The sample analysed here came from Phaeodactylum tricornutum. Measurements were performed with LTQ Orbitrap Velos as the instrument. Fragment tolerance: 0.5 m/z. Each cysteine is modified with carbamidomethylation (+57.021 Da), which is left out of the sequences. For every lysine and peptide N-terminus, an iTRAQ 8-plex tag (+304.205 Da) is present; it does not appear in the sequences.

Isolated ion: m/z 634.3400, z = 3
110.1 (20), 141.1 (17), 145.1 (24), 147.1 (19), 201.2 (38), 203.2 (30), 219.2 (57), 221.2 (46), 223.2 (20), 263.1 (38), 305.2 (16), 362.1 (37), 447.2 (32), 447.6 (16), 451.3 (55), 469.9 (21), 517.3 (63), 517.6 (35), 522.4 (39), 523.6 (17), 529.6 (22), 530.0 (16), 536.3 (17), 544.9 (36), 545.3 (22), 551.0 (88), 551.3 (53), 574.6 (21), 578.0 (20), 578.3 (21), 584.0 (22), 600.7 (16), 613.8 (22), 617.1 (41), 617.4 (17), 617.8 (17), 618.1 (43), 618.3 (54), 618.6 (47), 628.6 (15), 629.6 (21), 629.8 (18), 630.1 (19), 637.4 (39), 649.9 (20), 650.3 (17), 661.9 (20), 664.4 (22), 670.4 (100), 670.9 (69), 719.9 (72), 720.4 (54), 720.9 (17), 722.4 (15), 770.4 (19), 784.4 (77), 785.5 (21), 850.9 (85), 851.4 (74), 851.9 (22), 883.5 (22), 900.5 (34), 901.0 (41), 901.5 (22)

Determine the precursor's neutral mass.
The expression (m/z − 1.00728) × 3 evaluates to 1899.998 Da.

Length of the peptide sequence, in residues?
Peptide length = 9 residues.

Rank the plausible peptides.
RTAP[+15.9949]QY[+79.9663]FWK (prob. 0.90) or RT[+79.9663]AP[+15.9949]QYFWK (prob. 0.05)

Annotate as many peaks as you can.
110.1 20 none
141.1 17 none
145.1 24 none
147.1 19 none
201.2 38 none
203.2 30 none
219.2 57 none
221.2 46 none
223.2 20 none
263.1 38 none
305.2 16 none
362.1 37 none
447.2 32 none
447.6 16 none
451.3 55 y1
469.9 21 none
517.3 63 none
517.6 35 none
522.4 39 none
523.6 17 none
529.6 22 none
530.0 16 none
536.3 17 none
544.9 36 none
545.3 22 b2-17
551.0 88 none
551.3 53 none
574.6 21 none
578.0 20 none
578.3 21 y5^2
584.0 22 none
600.7 16 none
613.8 22 none
617.1 41 none
617.4 17 none
617.8 17 none
618.1 43 none
618.3 54 none
618.6 47 none
628.6 15 prec-18^3
629.6 21 none
629.8 18 none
630.1 19 none
637.4 39 y2
649.9 20 none
650.3 17 none
661.9 20 none
664.4 22 none
670.4 100 y7^2
670.9 69 none
719.9 72 none
720.4 54 none
720.9 17 none
722.4 15 none
770.4 19 none
784.4 77 y3
785.5 21 y3+i
850.9 85 none
851.4 74 none
851.9 22 none
883.5 22 none
900.5 34 none
901.0 41 none
901.5 22 none

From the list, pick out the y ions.
y1, y2, y3, y5 and y7.

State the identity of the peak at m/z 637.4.
The peak at m/z 637.4 is y2: the last 2 residues (WK), charge 1+.